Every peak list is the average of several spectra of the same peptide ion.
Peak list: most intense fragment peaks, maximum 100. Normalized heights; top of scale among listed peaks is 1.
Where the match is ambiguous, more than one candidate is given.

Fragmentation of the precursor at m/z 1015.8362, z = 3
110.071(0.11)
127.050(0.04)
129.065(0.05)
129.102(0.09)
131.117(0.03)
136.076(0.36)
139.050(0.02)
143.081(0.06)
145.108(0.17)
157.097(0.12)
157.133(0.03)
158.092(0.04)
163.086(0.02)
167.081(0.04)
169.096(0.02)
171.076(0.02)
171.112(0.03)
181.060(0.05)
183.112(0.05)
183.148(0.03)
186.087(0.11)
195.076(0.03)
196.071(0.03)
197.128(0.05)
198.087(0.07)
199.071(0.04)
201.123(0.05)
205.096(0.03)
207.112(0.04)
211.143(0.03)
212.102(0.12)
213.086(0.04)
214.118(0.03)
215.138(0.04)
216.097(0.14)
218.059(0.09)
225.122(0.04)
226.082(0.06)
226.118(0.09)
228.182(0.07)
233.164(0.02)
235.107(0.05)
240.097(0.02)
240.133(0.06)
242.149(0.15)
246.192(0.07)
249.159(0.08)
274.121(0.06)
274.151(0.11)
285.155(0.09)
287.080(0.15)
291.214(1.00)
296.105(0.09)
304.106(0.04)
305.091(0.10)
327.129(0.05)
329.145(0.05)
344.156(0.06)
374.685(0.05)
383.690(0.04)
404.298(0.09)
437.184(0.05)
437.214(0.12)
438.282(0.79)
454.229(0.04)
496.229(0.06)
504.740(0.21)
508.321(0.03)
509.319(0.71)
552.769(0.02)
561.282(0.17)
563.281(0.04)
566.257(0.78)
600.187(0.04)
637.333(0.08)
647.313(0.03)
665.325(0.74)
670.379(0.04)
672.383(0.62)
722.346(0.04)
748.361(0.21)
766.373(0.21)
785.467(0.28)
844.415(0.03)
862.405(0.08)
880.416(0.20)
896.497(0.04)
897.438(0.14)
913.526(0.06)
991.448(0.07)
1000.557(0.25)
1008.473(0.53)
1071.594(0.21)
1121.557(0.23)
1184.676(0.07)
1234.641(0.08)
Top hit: [iTRAQ4plex]-EYEVTNQLLC[Carbamidomethyl]GSC[Carbamidomethyl]YIASQLYAFK[iTRAQ4plex]
Probability correct: 99%
Alternative assignments: none
Modified residues: an iTRAQ 4-plex tag on the N-terminus, carbamidomethylation on C10, carbamidomethylation on C13 and an iTRAQ 4-plex tag on K23
Chemical formula: C131[13C]6H209N31[15N]2O41S2
Bonds covered: 18 of 22
Order not shown by the fragments: C10-Y14
Fragment ions: [(136.08, "imm Y"), (145.11, "tag ion"), (183.11, "internal VT-H2O"), (198.09, "internal TN-H2O"), (201.12, "internal VT"), (207.11, "internal YA-CO"), (216.10, "internal TN"), (218.06, "internal C[Carbamidomethyl]G"), (235.11, "internal YA"), (242.15, "internal QL"), (274.12, "internal LC[Carbamidomethyl]"), (274.15, "b(1)"), (287.08, "internal C[Carbamidomethyl]GS-H2O"), (291.21, "y(1)"), (305.09, "internal C[Carbamidomethyl]GS"), (344.16, "internal TNQ"), (437.18, "internal C[Carbamidomethyl]YI"), (437.21, "b(2)"), (438.28, "y(2)"), (509.32, "y(3)"), (566.26, "b(3)"), (637.33, "a(4)"), (647.31, "b(4)-H2O"), (665.33, "b(4)"), (672.38, "y(4)"), (748.36, "b(5)-H2O"), (766.37, "b(5)"), (785.47, "y(5)"), (862.41, "b(6)-H2O"), (880.42, "b(6)"), (896.50, "y(6)-NH3"), (913.53, "y(6)"), (991.45, "b(7)-NH3"), (1000.56, "y(7)"), (1008.47, "b(7)"), (1071.59, "y(8)"), (1121.56, "b(8)"), (1184.68, "y(9)"), (1234.64, "b(9)")]

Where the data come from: In terms of species, the sample is from Plasmodium falciparum. How were the ions fragmented? By HCD.